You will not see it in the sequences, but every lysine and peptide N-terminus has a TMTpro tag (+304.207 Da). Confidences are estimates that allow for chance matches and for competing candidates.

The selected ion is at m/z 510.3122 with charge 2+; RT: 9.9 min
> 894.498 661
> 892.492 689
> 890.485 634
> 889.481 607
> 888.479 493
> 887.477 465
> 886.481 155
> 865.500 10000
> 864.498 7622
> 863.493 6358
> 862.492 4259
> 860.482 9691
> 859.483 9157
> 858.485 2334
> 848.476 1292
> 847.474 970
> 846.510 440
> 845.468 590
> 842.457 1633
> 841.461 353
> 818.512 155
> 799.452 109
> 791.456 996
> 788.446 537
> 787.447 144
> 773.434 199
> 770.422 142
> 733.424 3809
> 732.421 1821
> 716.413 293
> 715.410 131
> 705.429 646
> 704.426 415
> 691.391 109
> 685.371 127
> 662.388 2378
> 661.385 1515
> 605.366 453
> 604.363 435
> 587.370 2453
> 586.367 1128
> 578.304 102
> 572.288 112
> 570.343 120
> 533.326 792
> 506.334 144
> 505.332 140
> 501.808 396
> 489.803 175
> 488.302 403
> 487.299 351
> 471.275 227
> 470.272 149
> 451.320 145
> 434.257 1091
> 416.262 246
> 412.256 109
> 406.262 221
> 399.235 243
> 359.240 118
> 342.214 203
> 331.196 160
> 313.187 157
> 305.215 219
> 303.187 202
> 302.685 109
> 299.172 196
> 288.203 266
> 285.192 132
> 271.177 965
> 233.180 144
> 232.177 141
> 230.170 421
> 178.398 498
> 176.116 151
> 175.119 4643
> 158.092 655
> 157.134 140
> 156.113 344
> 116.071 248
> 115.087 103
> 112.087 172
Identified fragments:
- immonium R-NH3, 112.09
- y1-NH3, 158.09
- y1, 175.12
- y2-NH3, 271.18
- y2, 288.20
- tag ion, 305.22
- y3-NH3, 342.21
- y3, 359.24
- y4-NH3, 399.24
- a1, 406.26
- y4, 416.26
- b1, 434.26
- y5-NH3, 470.27
- y5, 487.30
- a2, 505.33
- b2, 533.33
- y6, 586.37
- b3, 604.36
- b4, 661.39
- a5, 704.43
- b5, 732.42
ID: EVAGAIR (high, 99%)
Molecular formula: C38[13C]7H79N11[15N]2O13; Share of listed intensity explained: 17%; Cleavages seen: 6 of 6; Protein: Small ribosomal subunit protein uS5 (RPS2, P25443); Observed mass: 1018.610 Da

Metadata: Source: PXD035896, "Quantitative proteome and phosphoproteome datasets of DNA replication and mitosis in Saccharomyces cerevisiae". The sample originates from Saccharomyces cerevisiae. Recorded for this sample: strain: W303; material: cells; genotype: wild type; medium: YEPD (yeast extract, peptone, glucose); method: TMT isobaric labelling. Peptides were produced with trypsin as the protease. These are HCD spectra.